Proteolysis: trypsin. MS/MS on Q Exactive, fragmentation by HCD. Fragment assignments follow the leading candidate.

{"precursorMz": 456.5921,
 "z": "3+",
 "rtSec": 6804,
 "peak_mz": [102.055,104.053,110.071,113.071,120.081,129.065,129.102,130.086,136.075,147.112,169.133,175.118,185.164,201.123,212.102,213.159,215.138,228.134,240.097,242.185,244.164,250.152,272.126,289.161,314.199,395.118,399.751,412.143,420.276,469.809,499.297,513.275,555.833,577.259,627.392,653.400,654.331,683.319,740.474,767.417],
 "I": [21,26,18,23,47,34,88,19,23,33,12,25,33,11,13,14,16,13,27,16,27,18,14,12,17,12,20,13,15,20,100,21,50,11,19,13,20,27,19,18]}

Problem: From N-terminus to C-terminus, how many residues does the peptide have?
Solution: Residue count: 13.

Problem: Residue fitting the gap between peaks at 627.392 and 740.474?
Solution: Spacing 113.082 -> leucine or isoleucine (L/I), residue mass 113.084.

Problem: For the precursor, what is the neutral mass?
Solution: A neutral mass of 1366.754 Da follows from (m/z − 1.00728) × 3.

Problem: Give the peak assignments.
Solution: 175.118 [y1+ +R], 289.161 [y3+ +GG], 499.297 [y5+ +PL], 250.152 [y5++], 627.392 [y6+ +K], 314.199 [y6++], 740.474 [y7+ +L], 420.276 [y8++ +V], 469.809 [y9++ +V], 555.833 [y11++ +GD], 240.097 [b2-H2O+], 412.143 [b4-H2O+], 102.055 [a1+], 228.134 [int. LGG]

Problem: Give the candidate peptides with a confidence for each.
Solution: EQGDVVLKPLGGR (confidence 99%)

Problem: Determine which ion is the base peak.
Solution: The ion at m/z 499.297 is y5+, corresponding to the last 5 residues (PLGGR), charge 1+.

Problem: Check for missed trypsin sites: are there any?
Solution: No, none.

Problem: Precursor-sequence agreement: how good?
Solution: Computed m/z 456.5929, giving -1.7 ppm error.